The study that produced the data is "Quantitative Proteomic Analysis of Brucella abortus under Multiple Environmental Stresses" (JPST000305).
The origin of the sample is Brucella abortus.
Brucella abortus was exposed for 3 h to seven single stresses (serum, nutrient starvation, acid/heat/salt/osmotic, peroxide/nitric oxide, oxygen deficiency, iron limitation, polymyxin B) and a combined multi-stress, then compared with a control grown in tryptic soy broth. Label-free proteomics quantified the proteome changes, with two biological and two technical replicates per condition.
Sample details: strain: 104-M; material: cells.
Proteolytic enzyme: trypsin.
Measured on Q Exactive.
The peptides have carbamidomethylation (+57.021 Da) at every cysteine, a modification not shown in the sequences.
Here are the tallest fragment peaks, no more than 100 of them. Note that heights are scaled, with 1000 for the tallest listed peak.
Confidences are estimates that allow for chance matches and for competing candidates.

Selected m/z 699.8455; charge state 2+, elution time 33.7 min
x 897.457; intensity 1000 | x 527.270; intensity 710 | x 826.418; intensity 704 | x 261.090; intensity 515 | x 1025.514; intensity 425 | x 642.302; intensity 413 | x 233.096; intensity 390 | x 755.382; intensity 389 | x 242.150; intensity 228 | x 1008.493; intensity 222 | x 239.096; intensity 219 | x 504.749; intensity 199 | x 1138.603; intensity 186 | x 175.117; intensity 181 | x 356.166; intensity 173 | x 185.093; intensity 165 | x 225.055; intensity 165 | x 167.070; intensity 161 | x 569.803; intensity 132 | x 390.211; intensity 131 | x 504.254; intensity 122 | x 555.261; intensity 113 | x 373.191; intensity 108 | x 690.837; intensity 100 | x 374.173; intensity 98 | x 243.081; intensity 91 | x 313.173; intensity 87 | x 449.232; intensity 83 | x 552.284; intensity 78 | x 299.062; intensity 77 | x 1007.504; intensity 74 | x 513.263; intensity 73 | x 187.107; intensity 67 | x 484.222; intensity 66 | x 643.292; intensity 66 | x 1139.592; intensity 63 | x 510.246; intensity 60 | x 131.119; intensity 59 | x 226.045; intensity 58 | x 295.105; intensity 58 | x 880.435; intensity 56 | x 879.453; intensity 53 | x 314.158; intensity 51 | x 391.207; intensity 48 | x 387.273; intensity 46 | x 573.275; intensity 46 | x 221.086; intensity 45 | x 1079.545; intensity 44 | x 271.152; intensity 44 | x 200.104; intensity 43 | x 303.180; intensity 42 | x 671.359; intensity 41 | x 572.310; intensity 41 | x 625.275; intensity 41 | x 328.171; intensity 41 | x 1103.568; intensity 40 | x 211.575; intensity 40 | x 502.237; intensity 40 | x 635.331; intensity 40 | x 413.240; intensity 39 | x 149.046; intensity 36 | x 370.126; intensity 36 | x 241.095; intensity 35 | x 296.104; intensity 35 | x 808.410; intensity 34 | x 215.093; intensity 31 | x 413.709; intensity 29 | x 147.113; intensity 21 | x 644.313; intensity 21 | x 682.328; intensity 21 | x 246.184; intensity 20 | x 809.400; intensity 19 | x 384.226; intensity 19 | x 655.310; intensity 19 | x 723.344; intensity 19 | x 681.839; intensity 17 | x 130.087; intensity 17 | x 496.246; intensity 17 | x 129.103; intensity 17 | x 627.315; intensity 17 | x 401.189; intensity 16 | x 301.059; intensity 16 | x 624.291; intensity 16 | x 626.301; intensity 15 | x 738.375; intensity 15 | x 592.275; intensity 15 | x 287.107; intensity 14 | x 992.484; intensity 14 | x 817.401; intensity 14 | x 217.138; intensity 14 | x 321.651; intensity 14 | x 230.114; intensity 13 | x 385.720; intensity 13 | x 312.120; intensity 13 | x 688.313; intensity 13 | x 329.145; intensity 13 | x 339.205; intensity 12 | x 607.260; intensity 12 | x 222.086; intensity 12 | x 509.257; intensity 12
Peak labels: y1 at 175.117 | internal QA at 200.104 | a2 at 233.096 | internal LQ at 242.150 | b2-H2O at 243.081 | b2 at 261.090 | y2 at 303.180 | b3-H2O at 356.166 | internal MLQ at 373.191 | b3 at 374.173 | internal LQAA at 384.226 | y3 at 390.211 | y7++ at 413.709 | y8++ at 449.232 | b4-H2O at 484.222 | b9-H2O++ at 496.246 | b4 at 502.237 | y9-H2O++ at 504.254 | y9-NH3++ at 504.749 | y4-H2O at 509.257 | y4-NH3 at 510.246 | y9++ at 513.263 | y4 at 527.270 | b5-H2O at 555.261 | y10++ at 569.803 | b5 at 573.275 | y5-H2O at 624.291 | y5-NH3 at 625.275 | b6-H2O at 626.301 | y11++ at 635.331 | y5 at 642.302 | b6 at 644.313 | precursor-H2O++ at 690.837 | y6 at 755.382 | y7-H2O at 808.410 | y7-NH3 at 809.400 | y7 at 826.418 | y8-H2O at 879.453 | y8-NH3 at 880.435 | y8 at 897.457 | y9-H2O at 1007.504 | y9-NH3 at 1008.493 | y9 at 1025.514 | y10 at 1138.603
Peptide: EMLQAAIDHSQR - confident
Elemental formula: C57H95N19O20S
Precursor mass error: +3.1 ppm
Share of listed intensity explained: 76%
Bond coverage: 11 of 11
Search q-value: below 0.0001
Source protein: Argininosuccinate synthase (argG, Q57FU2)
Taxon: Brucella abortus
Measured neutral mass: 1397.676 Da